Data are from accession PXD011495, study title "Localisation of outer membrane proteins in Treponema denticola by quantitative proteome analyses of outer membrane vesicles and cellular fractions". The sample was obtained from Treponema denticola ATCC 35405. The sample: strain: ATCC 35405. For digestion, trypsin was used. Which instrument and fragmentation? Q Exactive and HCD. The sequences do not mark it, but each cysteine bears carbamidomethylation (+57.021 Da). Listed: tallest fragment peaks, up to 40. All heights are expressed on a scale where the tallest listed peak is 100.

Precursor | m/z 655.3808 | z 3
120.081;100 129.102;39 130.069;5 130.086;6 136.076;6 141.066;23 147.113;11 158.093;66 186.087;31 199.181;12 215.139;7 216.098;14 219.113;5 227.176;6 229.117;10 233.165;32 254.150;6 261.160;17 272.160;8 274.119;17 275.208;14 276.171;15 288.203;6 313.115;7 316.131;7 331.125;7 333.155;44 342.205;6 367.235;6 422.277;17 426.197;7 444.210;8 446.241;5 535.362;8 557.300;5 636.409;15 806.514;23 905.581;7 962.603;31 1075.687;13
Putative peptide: NAFILDSQLGVGITLFKK
Confidence: 99%
Next best: n/a
Calculated mass: 1963.1142 Da
Mass error: +3.2 ppm
Intensity explained: 89%
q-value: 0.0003
Precursor neutral mass: 1963.121 Da
Residues the ladder does not order: N1-A2, L5-Q8, G12-I13
Peaks accounted for: 120.081 = immonium F, 129.102 = y1-H2O, 130.086 = y1-NH3, 147.113 = y1, 158.093 = a2, 186.087 = b2, 199.181 = int. IL-CO, 215.139 = int. IT, 216.098 = int. SQ, 219.113 = int. AF, 227.176 = int. IL, 229.117 = int. LD, 233.165 = int. FI-CO, 254.150 = int. GIT-H2O, 261.160 = int. FI, 272.160 = int. GIT, 275.208 = y2, 276.171 = int. FK, 313.115 = int. DSQ-H2O, 316.131 = b3-NH3, 331.125 = int. DSQ, 333.155 = b3, 342.205 = int. ILD, 422.277 = y3, 444.210 = int. LDSQ, 446.241 = b4, 535.362 = y4, 636.409 = y5, 806.514 = y7, 905.581 = y8, 962.603 = y9, 1075.687 = y10